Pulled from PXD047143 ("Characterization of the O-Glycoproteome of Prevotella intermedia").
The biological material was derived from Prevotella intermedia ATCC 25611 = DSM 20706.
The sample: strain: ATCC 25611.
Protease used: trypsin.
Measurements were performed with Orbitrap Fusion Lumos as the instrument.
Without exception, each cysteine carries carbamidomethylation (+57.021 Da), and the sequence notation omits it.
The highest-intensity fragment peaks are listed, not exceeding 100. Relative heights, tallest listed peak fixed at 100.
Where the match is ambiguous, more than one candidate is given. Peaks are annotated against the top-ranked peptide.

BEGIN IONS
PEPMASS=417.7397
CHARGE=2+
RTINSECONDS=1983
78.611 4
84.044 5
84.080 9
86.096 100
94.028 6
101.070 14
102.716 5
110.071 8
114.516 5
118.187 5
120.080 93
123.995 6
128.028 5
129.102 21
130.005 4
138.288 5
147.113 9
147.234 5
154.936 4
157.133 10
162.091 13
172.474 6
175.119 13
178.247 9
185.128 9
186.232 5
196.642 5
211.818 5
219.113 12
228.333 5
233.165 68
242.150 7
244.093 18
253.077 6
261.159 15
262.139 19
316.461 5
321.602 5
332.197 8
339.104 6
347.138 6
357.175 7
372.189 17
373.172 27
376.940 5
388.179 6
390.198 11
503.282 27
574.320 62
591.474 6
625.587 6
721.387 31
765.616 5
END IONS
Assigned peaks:
mz,ion
84.044,Imm-Q-NH3
84.080,Imm-K-NH3
86.096,Imm-L/I
101.070,Imm-Q
120.080,Imm-F
129.102,y1-H2O
147.113,y1
157.133,internal-AL-CO
185.128,internal-AL
219.113,internal-FA
233.165,a2
242.150,internal-LQ
244.093,internal-QD
261.159,b2
262.139,y2
332.197,b3
357.175,internal-LQD
372.189,y3-H2O
373.172,y3-NH3
390.198,y3
503.282,y4
574.320,y5
721.387,y6
Call: LFALQDK
Confidence in the match: almost certain, 99%
Competing matches: n/a
PTMs: none
Molecular formula: C39H63N9O11
Calculated mass: 833.4647 Da
Matched intensity: 77%
Bonds covered: 6 of 6
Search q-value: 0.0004
Order taken from the database: none